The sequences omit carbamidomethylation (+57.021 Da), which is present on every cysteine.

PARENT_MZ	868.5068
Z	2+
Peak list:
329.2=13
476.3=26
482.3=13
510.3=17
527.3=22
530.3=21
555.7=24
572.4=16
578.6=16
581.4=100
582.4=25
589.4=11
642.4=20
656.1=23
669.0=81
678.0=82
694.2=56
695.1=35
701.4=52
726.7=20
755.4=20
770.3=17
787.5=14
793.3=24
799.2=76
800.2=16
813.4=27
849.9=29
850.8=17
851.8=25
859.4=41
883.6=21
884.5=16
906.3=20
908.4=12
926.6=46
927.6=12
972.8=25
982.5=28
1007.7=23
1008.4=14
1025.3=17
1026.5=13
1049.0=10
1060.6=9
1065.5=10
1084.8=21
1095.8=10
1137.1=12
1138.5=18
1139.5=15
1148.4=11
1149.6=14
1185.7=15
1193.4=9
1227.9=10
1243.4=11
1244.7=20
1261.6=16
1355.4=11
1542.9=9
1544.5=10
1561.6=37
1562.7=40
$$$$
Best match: [Delta:H(2)C(2)]-LLEQALVIEEQLRR
Match confidence: 0.90
PTMs: an acetaldehyde adduct on the N-terminus | Error: -0.1 ppm | Residues whose order the peaks leave open: L2-E3, Q11-R13
Assignments: 482.3 is a4, 510.3 is b4, 572.4 is y4, 581.4 is b5, 582.4 is b5 iso1, 678.0 is y11++, 694.2 is b6, 701.4 is y5, 793.3 is b7, 799.2 is y13++, 859.4 is precursor-H2O++, 906.3 is b8, 1138.5 is y9-NH3, 1139.5 is y9-NH3 iso1, 1561.6 is b13, 1562.7 is b13 iso1

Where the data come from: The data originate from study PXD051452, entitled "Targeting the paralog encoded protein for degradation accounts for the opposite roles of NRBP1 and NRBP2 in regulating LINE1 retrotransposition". Sample organism: Homo sapiens. CHAPS lysis, anti-NRBP1/2 or IgG immunoprecipitation on Protein G Dynabeads, 4–12% Bis-Tris gel, in-gel trypsin digestion; nanoLC C18 on LTQ Orbitrap XL (TOP5) or Orbitrap Elite (TOP25), data-dependent acquisition. Sample details: strain: MCF-7; material: cells; extract: immunoprecipitate, in-gel trypsin digest. The protein sample was treated with trypsin for digestion. Fragment masses are of low resolution, good to about 0.5 m/z.